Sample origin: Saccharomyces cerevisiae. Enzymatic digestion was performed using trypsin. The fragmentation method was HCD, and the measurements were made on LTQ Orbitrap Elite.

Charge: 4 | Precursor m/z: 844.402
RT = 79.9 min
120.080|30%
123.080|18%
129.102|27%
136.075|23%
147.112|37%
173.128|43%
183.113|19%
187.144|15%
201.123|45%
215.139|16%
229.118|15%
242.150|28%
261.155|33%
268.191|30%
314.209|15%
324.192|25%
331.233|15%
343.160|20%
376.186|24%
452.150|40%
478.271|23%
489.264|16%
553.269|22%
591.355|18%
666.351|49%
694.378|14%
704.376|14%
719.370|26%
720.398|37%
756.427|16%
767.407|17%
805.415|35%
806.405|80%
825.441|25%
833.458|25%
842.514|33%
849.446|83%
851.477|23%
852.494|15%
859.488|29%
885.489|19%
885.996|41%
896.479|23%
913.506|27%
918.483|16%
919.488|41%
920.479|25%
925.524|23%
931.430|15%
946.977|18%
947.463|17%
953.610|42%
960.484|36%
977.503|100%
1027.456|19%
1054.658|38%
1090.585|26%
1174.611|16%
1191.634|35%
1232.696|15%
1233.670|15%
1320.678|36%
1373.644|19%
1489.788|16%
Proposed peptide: QVLDNLTM[Oxidation]EKSDLEMQYETLQEELM[Oxidation]ALK - 55%; alternatively QVLDNLTMEKSDLEM[Oxidation]QYETLQEELM[Oxidation]ALK - 35%
Protein: Keratin, type I cytoskeletal 9 (KRT9, P35527)
Observed mass: 3373.579 Da
Fragment ions (first sequence):
147.112: y1
331.233: y3
478.271: y4
591.355: y5
720.398: y6
849.446: y7
977.503: y8
1090.585: y9
1191.634: y10
1320.678: y11
806.405: y13 2+
129.102: y1-H2O
314.209: y3-NH3
913.506: y8-CH4SO
1174.611: y10-NH3
324.192: b3-NH3
553.269: b5-NH3
666.351: b6-NH3
343.160: internal LDN
136.075: imm(Y)